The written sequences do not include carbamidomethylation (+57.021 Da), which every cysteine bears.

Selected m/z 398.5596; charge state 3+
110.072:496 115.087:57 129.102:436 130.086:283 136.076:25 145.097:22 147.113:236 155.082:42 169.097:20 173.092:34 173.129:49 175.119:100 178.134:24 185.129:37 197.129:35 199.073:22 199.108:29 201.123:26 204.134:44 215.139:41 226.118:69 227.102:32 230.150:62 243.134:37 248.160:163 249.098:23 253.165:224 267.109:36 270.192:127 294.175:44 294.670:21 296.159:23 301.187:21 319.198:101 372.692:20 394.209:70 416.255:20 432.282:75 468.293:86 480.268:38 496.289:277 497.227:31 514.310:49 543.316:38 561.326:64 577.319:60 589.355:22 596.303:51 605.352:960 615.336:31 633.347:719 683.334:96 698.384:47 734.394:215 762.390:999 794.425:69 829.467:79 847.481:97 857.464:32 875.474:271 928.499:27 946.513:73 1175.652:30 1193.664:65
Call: LRPEHELATK - almost certain, 99%
Formula: C52H88N16O16 | Theoretical neutral mass: 1192.6564 Da | Share of listed intensity explained: 86% | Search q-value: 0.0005 | Neutral mass: 1192.657 Da | Order not shown by the fragments: L1-R2, P3-E4
Ion assignments:
m/z 110.072: H immonium
m/z 129.102: y1-H2O
m/z 130.086: y1-NH3
m/z 145.097: int(AT-CO)
m/z 147.113: y1
m/z 155.082: int(AT-H2O)
m/z 173.092: int(AT)
m/z 175.119: b3-H2O^2
m/z 185.129: int(LA)
m/z 199.108: int(PE-CO)
m/z 215.139: int(EL-CO)
m/z 227.102: int(PE)
m/z 230.150: y2-H2O
m/z 243.134: int(EL)
m/z 248.160: y2
m/z 249.098: int(EH-H2O)
m/z 253.165: b2-NH3
m/z 267.109: int(EH)
m/z 270.192: b2
m/z 301.187: y3-H2O
m/z 319.198: y3
m/z 372.692: b6-H2O^2
m/z 432.282: y4
m/z 468.293: a4
m/z 496.289: b4
m/z 543.316: y5-H2O
m/z 561.326: y5
m/z 605.352: a5
m/z 615.336: b5-H2O
m/z 633.347: b5
m/z 698.384: y6
m/z 734.394: a6
m/z 762.390: b6
m/z 847.481: a7
m/z 857.464: b7-H2O
m/z 875.474: b7
m/z 928.499: b8-H2O
m/z 946.513: b8
m/z 1193.664: precursor

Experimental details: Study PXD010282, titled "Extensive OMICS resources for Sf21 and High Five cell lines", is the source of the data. Species listed for the study: Spodoptera frugiperda and Trichoplusia ni. Experimental condition: strain: Sf21; material: cells; extract: tryptic peptides, high pH reversed-phase prefractionated; method: MaxQuant Andromeda peak list, HCD FTMS. Proteins were cut into peptides with trypsin. Note that fragments of known charge are reported as if singly charged.